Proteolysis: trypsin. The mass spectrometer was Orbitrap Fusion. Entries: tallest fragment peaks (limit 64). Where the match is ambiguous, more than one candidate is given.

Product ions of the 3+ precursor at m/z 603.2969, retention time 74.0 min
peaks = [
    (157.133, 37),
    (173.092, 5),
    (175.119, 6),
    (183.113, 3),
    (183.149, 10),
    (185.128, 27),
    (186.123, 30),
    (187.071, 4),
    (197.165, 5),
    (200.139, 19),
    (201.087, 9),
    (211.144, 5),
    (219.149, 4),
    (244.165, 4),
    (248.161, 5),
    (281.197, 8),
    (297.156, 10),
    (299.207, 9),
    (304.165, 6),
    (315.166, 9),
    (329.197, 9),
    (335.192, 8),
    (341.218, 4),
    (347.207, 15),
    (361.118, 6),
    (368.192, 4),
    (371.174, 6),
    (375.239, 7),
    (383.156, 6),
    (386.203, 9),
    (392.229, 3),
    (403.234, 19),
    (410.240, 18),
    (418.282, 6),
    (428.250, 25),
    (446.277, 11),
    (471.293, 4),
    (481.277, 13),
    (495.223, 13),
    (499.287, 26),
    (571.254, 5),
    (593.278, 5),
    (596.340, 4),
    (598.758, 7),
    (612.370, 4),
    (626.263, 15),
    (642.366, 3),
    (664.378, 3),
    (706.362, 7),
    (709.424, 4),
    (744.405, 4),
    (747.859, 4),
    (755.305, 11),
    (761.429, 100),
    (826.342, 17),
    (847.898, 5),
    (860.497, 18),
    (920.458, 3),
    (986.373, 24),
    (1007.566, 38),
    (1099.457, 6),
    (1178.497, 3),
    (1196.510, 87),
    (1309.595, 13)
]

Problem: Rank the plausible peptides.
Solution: IAEGKLPIC[Carbamidomethyl]AEMC[Carbamidomethyl]STK 0.99

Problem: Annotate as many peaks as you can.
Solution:
157.133  a2
173.092  internal-AE-CO
183.149  internal-LP-CO
185.128  b2
186.123  internal-GK
187.071  internal-EG
201.087  internal-AE
211.144  internal-LP
248.161  y2
297.156  internal-EGK-H2O
299.207  internal-GKL
315.166  internal-EGK
335.192  y3
361.118  internal-C[Carbamidomethyl]AE
371.174  internal-PIC[Carbamidomethyl]
386.203  internal-AEGK
428.250  internal-EGKL
471.293  a5
481.277  b5-H2O
495.223  y4
499.287  b5
571.254  internal-PIC[Carbamidomethyl]AE
598.758  y10++
612.370  b6
626.263  y5
709.424  b7
747.859  y13++
755.305  y6
826.342  y7
847.898  y15++
986.373  y8
1099.457  y9
1178.497  y10-H2O
1196.510  y10
1309.595  y11